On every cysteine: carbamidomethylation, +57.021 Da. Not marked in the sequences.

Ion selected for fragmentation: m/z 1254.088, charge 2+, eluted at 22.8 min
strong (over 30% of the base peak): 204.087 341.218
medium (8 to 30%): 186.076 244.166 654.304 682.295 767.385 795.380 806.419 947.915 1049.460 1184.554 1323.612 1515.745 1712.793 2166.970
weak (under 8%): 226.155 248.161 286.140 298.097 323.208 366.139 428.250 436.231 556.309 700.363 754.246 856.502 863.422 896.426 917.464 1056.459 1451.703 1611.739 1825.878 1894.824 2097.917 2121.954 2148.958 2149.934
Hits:
  VGEVCHITCKPEYAYGSAGSPPK - almost certain, 99%
Molecular formula: C109H167N29O35S2
Explained intensity: 69%
Bond coverage: 12 of 22
Protein match: Peptidyl-prolyl cis-trans isomerase FKBP4 (FKBP4, Q02790)
Residues the ladder does not order: V1-E3, V4-H6, P11-A14, G16-S17, A18-G19, P22-K23
Fragment matches: [(226.16, "y2-H2O"), (244.17, "y2"), (286.14, "b3"), (298.10, "int. CH"), (323.21, "y3-H2O"), (341.22, "y3"), (428.25, "y4"), (556.31, "y6"), (654.30, "a6"), (682.30, "b6"), (700.36, "y8"), (767.39, "a7"), (795.38, "b7"), (863.42, "y9"), (896.43, "b8"), (1056.46, "b9"), (1184.55, "b10"), (1323.61, "y13"), (1451.70, "y14"), (1611.74, "y15"), (1712.79, "y16"), (1825.88, "y17"), (2148.96, "b20-H2O"), (2149.93, "b20-NH3"), (2166.97, "b20")]

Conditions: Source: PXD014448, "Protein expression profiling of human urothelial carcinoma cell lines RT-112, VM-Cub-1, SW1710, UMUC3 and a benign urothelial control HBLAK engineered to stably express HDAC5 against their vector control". The sample was prepared from Homo sapiens. Cleaved with trypsin. The instrument in this experiment was Q Exactive; ions were fragmented by HCD.